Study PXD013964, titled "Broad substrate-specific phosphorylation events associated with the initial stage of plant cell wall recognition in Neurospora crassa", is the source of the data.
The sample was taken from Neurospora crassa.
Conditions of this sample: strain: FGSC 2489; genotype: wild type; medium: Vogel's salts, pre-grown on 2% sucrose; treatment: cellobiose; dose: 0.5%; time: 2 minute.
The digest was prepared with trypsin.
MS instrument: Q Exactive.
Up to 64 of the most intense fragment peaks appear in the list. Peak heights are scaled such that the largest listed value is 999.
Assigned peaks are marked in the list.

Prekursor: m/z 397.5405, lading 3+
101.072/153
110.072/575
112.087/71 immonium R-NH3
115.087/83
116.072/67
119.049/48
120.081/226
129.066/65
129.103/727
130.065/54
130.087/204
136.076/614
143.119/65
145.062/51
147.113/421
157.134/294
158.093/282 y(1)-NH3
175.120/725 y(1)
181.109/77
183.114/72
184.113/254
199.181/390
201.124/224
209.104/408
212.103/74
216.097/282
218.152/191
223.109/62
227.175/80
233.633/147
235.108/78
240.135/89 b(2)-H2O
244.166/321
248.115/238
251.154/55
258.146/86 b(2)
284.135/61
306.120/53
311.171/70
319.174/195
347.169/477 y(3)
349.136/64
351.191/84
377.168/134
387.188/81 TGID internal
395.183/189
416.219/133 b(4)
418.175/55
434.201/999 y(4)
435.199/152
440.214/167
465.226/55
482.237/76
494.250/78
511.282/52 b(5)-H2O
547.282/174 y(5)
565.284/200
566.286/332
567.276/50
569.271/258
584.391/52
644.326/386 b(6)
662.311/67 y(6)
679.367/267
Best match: KETGIDLSGDR
Certainty: secure, 99%
Monoisotopic mass: 1189.5939 Da
Precursor mass error: +4.9 ppm
Intensity explained: 28%
Bond coverage: 7 of 10
Precursor neutral mass: 1189.600 Da
Order not shown by the fragments: K1-E2, T3-G4, G9-D10